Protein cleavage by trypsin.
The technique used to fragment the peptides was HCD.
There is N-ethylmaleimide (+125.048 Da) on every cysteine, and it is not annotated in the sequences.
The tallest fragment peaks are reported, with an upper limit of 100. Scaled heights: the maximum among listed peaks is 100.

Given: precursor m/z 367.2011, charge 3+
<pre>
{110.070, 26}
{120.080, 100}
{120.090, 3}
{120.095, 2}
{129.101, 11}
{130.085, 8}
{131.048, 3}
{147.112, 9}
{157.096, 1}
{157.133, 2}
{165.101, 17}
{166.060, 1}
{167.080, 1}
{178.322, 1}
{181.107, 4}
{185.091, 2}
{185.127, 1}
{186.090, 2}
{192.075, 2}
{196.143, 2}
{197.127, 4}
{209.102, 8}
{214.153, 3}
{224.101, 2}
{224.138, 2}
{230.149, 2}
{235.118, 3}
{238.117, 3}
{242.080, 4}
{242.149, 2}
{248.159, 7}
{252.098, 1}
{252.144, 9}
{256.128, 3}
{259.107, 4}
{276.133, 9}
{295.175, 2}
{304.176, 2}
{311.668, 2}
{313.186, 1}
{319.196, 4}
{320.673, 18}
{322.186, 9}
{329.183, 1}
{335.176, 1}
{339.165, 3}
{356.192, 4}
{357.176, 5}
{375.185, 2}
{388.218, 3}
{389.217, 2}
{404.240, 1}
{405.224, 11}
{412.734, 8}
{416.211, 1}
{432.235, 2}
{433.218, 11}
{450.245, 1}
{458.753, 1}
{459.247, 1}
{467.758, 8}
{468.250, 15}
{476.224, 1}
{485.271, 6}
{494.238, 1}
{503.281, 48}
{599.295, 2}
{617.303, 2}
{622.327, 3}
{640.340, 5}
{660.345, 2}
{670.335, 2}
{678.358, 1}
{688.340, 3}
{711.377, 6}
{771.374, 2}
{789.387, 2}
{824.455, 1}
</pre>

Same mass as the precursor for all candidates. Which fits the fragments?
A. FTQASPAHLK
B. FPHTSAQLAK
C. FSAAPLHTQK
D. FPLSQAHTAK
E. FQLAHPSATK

E. Matched b and y ions stand at 1 for A, 2 for B, 1 for C, 2 for D and 13 for E.

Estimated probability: 99%
What each peak is:
110.070  H immonium
120.080  F immonium
129.101  y1-H2O
130.085  y1-NH3
147.112  y1
157.096  int PS-CO
157.133  int LA-CO
167.080  int PS-H2O
181.107  int AH-CO
185.091  int PS
185.127  int LA
209.102  int AH
214.153  int QL-CO
230.149  y2-H2O
235.118  int HP
238.117  int PSA-H2O
242.149  int QL
248.159  y2
252.144  y5^2
256.128  int PSA
259.107  b2-NH3
276.133  b2
311.668  y6-H2O^2
313.186  int QLA
319.196  y3
320.673  y6^2
322.186  int LAH
356.192  y7^2
357.176  int PSAT
388.218  y4-H2O
389.217  b3
412.734  y8^2
450.245  int QLAH
467.758  y9-H2O^2
468.250  y9-NH3^2
485.271  y5-H2O
503.281  y5
622.327  y6-H2O
640.340  y6
711.377  y7
824.455  y8